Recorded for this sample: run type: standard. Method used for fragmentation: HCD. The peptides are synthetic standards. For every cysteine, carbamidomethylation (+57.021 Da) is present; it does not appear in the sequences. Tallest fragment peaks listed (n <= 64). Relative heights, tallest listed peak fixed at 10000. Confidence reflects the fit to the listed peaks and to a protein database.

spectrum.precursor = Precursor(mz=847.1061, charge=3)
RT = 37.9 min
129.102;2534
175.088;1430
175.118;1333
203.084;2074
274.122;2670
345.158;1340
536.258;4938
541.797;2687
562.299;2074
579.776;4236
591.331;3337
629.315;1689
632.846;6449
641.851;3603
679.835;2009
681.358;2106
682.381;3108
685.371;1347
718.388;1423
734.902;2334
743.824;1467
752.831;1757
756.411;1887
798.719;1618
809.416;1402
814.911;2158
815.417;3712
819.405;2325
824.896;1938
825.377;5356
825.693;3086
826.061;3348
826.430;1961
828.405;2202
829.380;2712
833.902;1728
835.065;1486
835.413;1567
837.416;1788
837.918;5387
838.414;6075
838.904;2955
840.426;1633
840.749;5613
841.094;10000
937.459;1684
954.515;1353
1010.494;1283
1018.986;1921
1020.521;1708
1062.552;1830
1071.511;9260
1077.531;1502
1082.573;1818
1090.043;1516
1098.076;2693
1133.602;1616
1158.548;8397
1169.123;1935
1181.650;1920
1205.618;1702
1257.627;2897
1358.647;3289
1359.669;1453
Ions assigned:
y9 1071.511
y9 2+ 536.258
y10 1158.548
y10 2+ 579.776
y11 1257.627
y11 2+ 629.315
y12 1358.647
y12 2+ 679.835
y19 2+ 1062.552
y20 2+ 1098.076
y21 2+ 1133.602
y22 2+ 1169.123
b2 203.084
b3 274.122
b4 345.158
b7 685.371
b8 756.411
b10 954.515
b11 1082.573
b11 2+ 541.797
b12 1181.650
b12 2+ 591.331
b13 2+ 641.851
b15 2+ 734.902
b21 2+ 1090.043
y1-H2O 129.102
y7-NH3 828.405
y15-NH3 2+ 835.413
b13-H2O 2+ 632.846
b14-H2O 2+ 682.381
a2 175.088
precursor-H2O 3+ 841.094
Peptide: MAAAALRAPTQVTVSPETHMDLTK
Assignment confidence: 99%
Also possible: -
Elemental formula: C108H183N31O35S2 | Precursor mass error: +1.2 ppm | Matched intensity: 56% | Residues the ladder does not order: M1-A2, L6-R7, P9-T10, P16-D21, L22-K24